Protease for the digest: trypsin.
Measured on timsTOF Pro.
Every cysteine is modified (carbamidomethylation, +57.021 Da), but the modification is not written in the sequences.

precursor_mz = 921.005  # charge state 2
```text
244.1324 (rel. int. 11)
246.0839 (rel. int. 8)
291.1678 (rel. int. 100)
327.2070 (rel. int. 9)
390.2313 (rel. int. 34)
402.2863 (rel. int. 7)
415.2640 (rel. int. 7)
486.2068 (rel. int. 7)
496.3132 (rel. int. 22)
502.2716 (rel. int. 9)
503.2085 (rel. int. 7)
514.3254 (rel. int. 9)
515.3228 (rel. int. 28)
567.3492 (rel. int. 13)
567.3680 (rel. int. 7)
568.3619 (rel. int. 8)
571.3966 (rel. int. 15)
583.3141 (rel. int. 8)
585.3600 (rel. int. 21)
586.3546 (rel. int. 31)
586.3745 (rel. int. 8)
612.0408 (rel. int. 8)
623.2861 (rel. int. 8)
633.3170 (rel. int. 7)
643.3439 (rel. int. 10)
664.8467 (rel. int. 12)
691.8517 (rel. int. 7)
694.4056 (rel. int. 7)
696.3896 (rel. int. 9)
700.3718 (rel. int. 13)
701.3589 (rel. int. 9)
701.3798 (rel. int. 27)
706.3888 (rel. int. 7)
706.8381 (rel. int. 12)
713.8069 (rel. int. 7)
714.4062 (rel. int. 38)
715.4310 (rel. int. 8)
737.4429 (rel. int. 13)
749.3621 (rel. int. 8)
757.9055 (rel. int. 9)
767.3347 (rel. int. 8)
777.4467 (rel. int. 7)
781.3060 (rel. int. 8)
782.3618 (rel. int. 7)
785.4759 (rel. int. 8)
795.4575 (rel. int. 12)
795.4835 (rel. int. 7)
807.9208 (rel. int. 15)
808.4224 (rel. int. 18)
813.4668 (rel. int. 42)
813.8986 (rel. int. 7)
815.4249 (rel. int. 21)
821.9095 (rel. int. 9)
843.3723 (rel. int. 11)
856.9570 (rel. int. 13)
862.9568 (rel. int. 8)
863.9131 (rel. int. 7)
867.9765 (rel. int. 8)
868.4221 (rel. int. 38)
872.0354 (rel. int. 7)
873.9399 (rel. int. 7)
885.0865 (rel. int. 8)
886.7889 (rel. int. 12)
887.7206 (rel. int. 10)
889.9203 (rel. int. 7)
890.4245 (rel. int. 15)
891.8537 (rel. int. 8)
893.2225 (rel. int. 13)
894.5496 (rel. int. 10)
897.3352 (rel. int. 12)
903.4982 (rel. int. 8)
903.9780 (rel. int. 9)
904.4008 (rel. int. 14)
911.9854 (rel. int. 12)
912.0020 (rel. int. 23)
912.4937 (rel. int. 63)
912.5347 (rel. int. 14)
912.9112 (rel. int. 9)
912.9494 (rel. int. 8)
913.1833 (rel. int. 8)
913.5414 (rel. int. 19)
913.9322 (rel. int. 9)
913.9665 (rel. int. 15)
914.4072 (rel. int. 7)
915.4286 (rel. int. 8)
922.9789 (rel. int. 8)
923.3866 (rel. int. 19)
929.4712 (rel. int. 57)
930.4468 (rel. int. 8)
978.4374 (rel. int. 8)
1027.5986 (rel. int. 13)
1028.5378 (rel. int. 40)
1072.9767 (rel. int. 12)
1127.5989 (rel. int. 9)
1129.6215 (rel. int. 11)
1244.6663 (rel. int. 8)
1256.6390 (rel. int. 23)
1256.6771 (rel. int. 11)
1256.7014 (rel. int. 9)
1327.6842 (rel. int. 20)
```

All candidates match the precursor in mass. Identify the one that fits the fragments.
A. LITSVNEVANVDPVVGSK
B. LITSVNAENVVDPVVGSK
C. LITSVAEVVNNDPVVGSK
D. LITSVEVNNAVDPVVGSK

C.

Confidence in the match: 99%
Matched peaks:
- y3+, 291.1678
- y4+, 390.2313
- b5-H2O+, 496.3132
- b5+, 514.3254
- b6-H2O+, 567.3492
- b6+, 585.3600
- y6+, 586.3546
- b7-H2O+, 696.3896
- y7+, 701.3798
- b7+, 714.4062
- a8+, 785.4759
- b8-H2O+, 795.4575
- y16++, 807.9208
- y16++ isotope, 808.4224
- b8+, 813.4668
- y8+, 815.4249
- p-H2O++, 912.0020
- p-NH3++, 912.4937
- b9+, 912.5347
- y9+, 929.4712
- y10+, 1028.5378
- y11+, 1127.5989
- y12+, 1256.6390
- y13+, 1327.6842